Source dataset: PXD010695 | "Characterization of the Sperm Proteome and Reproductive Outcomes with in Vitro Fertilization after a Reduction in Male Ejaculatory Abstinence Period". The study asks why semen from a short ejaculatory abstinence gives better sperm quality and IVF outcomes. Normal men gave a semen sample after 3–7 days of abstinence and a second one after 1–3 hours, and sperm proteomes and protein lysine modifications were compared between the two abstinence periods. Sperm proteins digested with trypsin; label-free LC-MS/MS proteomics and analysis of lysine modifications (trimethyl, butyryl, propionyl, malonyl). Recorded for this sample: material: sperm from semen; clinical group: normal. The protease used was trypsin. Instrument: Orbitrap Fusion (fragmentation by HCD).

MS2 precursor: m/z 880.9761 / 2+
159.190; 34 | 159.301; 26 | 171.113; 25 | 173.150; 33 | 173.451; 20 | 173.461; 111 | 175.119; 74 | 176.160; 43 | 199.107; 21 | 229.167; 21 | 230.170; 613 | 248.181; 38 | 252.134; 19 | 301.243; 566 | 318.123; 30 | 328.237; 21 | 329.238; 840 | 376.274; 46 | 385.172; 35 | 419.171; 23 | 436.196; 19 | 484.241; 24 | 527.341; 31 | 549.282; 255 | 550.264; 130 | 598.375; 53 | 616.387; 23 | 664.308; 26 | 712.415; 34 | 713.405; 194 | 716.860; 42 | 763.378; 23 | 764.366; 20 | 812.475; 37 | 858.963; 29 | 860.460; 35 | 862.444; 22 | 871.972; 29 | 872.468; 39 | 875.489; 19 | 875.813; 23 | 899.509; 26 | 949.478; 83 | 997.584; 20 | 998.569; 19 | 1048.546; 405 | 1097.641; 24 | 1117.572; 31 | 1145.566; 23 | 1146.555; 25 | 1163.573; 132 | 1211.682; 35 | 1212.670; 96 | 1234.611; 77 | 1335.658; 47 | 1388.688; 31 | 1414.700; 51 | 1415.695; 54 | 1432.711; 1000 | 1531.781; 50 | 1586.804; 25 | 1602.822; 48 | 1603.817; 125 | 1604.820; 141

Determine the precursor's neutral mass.
Taking the proton mass 1.00728 off the m/z and then multiplying by 2 gives 1759.938 Da.

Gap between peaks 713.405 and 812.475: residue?
gap=99.070; residue=valine (V); residue mass=99.068

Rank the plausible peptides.
[TMT6plex]-VPTAN[Deamidated]VSVVDLTC[Carbamidomethyl]R
Estimated probability: 0.99

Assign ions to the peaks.
y(1): 175.119
y(3): 436.196
y(4): 549.282
y(5): 664.308
y(6): 763.378
y(7): 862.444
y(8): 949.478
y(9): 1048.546
y(10): 1163.573
y(11): 1234.611
y(12): 1335.658
y(13): 1432.711
y(13)^2+: 716.860
b(1): 329.238
b(3): 527.341
b(4): 598.375
b(5): 713.405
b(6): 812.475
b(7): 899.509
b(8): 998.569
b(9): 1097.641
b(10): 1212.670
y(2)-17: 318.123
y(3)-17: 419.171
y(10)-18: 1145.566
y(10)-17: 1146.555
y(13)-18: 1414.700
y(13)-17: 1415.695
a(1): 301.243
precursor-18^2+: 871.972
precursor-17^2+: 872.468
internal PT-28: 171.113
internal PT: 199.107
internal PTAN[Deamidated]: 385.172
internal PTAN[Deamidated]V: 484.241
whole tag: 230.170

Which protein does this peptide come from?
Glyceraldehyde-3-phosphate dehydrogenase (GAPDH, P04406), residues 235 to 248.

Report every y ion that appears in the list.
y1, y3, y4, y5, y6, y7, y8, y9, y10, y11, y12 and y13.